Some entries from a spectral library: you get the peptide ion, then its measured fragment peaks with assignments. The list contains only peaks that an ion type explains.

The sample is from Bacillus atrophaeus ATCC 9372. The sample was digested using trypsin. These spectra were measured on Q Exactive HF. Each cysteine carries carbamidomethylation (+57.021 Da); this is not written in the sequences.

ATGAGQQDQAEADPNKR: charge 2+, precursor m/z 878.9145
175.118 10 y1
186.086 3 GQ internal
212.102 5 b3-18
230.113 4 b3
301.151 5 b4
468.219 5 b6-18
486.233 3 b6
497.282 4 y4-17
514.309 100 y4
596.278 3 b7-18
614.290 4 b7
629.338 11 y5
636.298 3 y11^2
691.326 2 y12-18^2
691.825 3 y12-17^2
700.376 13 y6
711.297 3 b8-18
720.322 2 y13-17^2
728.841 9 y13^2
729.327 9 b8
764.353 4 y14^2
784.359 4 y15-17^2
792.879 13 y15^2
829.415 15 y7
839.374 3 b9-18
843.401 3 y16^2
869.916 9 precursor-18^2
870.404 13 precursor-17^2
900.450 14 y8
910.411 3 b10-18
1011.476 6 y9-17
1028.512 14 y9
1143.536 19 y10
1226.493 3 b13-17
1243.518 6 b13
1254.565 5 y11-17
1271.597 13 y11
1456.681 7 y13
Estimated probability: 0.99

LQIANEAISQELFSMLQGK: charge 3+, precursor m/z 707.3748
147.112 16 y1
187.107 10 y2-17
201.087 9 EA internal
201.122 14 IS internal
204.133 34 y2
216.097 37 SQ internal
225.122 17 b2-17
242.149 74 b2
244.093 14 NE internal
258.107 16 QE internal
314.181 20 y3-18
315.128 18 ANE internal
315.166 27 y3-17
332.195 35 y3
345.138 36 SQE internal
355.233 18 b3
366.147 10 FSM internal
445.277 39 y4
523.285 14 b5-17
576.314 30 y5
652.330 14 b6-17
663.349 91 y6
669.352 35 b6
722.380 11 b7-18
723.365 40 b7-17
740.389 37 b7
782.401 14 y14-17^2
810.413 100 y7
836.439 15 b8-17
853.468 20 b8
923.503 54 y8
931.481 9 y17-17^2
1035.516 12 y9-17
1052.554 33 y9
1197.602 12 b11
1249.632 10 y11-18
1267.618 25 y11
Estimated probability: 0.99

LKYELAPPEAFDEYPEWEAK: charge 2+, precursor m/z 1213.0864
218.149 5 y2
242.185 7 b2
293.113 12 YE internal
324.154 3 PPE internal
387.240 3 b3-18
405.249 5 b3
406.196 16 YEL internal
477.232 11 YELA internal
516.279 3 b4-18
533.268 6 y4
534.289 10 b4
619.380 4 a5
629.360 2 b5-18
647.367 6 b5
657.287 8 y10^2
690.418 10 a6
700.400 8 b6-18
718.411 40 b6
759.365 30 y6
815.460 3 b7
854.378 17 y14^2
922.427 10 y7
1051.471 10 y8
1166.484 4 y9
1313.551 4 y10
1384.583 5 y11
1513.635 3 y12
1610.693 11 y13
1689.743 6 y14-18
1707.750 100 y14
1778.790 14 y15
1891.855 2 y16
1892.865 5 b16
Estimated probability: 0.99

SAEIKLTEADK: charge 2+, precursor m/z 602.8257
84.081 57 immonium K-17
86.097 51 immonium L/I
129.102 100 y1-18
131.081 26 a2
147.112 39 y1
159.076 34 b2
262.139 43 y2
288.118 52 b3
333.175 19 y3
514.785 17 y9-18^2
676.344 45 y6
804.444 51 y7
Estimated probability: 0.99

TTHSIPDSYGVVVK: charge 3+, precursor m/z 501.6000
110.071 22 immonium H
129.102 27 y1-18
130.086 17 y1-17
136.076 100 immonium Y
147.112 42 y1
157.097 10 GV internal
185.091 9 b2-18
199.144 5 VV internal
207.087 9 HS-18 internal
211.144 7 IP internal
213.087 46 PD internal
221.092 5 YG internal
225.098 9 HS internal
228.170 7 y2-18
246.181 39 y2
256.165 39 GVV internal
282.107 7 PDS-18 internal
300.118 11 PDS internal
308.125 5 SYG internal
322.151 8 b3-18
327.240 6 y3-18
332.703 7 y6^2
338.182 9 HSI internal
340.160 16 b3
345.249 32 y3
355.233 9 GVVV internal
407.191 7 SYGV internal
409.181 48 b4-18
419.229 6 YGVV internal
427.191 46 b4
444.316 11 y4
473.257 11 y9-18^2
482.261 17 y9^2
512.283 14 a5
522.267 80 b5-18
540.278 33 b5
664.401 33 y6
751.430 34 y7
821.375 14 b8-18
839.385 11 b8
848.440 8 y8-18
866.460 24 y8
945.494 5 y9-18
963.509 6 y9
1041.462 6 b10-18
Estimated probability: 0.99

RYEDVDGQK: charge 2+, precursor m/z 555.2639
84.045 30 immonium E-18
84.081 56 immonium K-17
101.072 25 immonium Q
129.102 100 y1-18
130.086 37 y1-17
147.113 89 y1
332.192 61 y3
546.748 26 precursor-17^2
564.241 93 b4
663.306 47 b5
778.337 92 b6
835.356 49 b7
935.411 24 y8-18
963.402 64 b8
Estimated probability: 0.99